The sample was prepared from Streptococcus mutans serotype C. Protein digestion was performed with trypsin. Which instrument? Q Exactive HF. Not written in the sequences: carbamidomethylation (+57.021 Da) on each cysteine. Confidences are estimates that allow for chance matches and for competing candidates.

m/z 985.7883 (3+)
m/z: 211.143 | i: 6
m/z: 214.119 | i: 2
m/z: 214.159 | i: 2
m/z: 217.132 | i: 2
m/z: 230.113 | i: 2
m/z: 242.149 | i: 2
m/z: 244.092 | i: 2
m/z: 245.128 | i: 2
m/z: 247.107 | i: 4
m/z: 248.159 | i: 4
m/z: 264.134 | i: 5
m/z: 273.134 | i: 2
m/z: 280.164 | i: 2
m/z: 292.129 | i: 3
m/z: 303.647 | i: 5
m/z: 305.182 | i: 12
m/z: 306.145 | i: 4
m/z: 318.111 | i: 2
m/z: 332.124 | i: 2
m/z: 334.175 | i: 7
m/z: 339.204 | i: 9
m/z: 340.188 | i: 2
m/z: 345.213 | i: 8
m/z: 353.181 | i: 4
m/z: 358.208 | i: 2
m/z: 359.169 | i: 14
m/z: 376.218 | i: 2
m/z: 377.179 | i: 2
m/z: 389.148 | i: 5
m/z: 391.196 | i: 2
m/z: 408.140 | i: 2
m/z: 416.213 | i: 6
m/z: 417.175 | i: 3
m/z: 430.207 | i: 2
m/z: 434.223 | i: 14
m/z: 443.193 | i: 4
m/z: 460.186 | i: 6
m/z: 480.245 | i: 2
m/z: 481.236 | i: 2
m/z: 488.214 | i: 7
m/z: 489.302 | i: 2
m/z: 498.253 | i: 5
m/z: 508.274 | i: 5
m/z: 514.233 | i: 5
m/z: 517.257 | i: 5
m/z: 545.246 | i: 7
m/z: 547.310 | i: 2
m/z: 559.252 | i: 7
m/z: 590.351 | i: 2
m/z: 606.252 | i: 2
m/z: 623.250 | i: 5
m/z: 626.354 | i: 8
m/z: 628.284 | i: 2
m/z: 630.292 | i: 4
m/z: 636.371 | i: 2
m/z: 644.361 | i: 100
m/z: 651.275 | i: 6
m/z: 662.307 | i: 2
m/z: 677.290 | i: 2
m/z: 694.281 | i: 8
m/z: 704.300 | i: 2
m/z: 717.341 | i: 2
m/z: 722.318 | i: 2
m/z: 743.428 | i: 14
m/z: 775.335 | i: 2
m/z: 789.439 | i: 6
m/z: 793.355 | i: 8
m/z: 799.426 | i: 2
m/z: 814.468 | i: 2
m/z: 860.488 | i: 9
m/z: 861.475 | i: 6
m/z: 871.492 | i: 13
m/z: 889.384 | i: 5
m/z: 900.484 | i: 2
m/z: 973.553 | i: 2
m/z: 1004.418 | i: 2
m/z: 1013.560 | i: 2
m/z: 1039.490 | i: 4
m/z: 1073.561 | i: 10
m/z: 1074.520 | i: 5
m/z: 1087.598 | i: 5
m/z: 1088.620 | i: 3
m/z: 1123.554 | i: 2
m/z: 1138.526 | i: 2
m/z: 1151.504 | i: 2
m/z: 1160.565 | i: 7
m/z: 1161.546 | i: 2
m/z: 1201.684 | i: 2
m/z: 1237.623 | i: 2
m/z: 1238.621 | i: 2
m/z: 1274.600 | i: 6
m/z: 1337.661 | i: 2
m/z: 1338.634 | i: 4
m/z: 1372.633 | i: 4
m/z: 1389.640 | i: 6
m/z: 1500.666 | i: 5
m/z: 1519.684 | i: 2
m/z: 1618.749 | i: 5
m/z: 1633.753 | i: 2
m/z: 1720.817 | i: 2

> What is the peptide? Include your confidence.
VGMEAAYAPFNWTQDNSSN[Deamidated]GAVPIEGTK 0.98

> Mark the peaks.
int PI 211.143
int PF-CO 217.132
int TQ 230.113
int QD 244.092
int PF 245.128
y2 248.159
y3 305.182
int AAY 306.145
int GME 318.111
int MEA 332.124
int PIE 340.188
int PFN 359.169
int AAYA 377.179
int GMEA 389.148
y4-H2O 416.213
b4 417.175
int APFN 430.207
y4 434.223
b5 488.214
int PIEGT 498.253
int PFNW 545.246
y5 547.310
b6 559.252
y6-H2O 626.354
y6 644.361
b7-H2O 704.300
b7 722.318
y7 743.428
b8-H2O 775.335
b8 793.355
y8 814.468
y9 871.492
y11 1073.561
b11 1151.504
y12 1160.565
y13 1274.600
y14-NH3 1372.633
y14 1389.640
y15-NH3 1500.666
y16 1618.749

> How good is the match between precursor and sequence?
That is an error of +1.3 ppm, since the calculated m/z is 985.7870.

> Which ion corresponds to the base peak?
The identity of the m/z 644.361 peak is y6: the last 6 residues (PIEGTK), charge 1+.

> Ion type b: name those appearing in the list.
b4, b5, b6, b7, b8 and b11.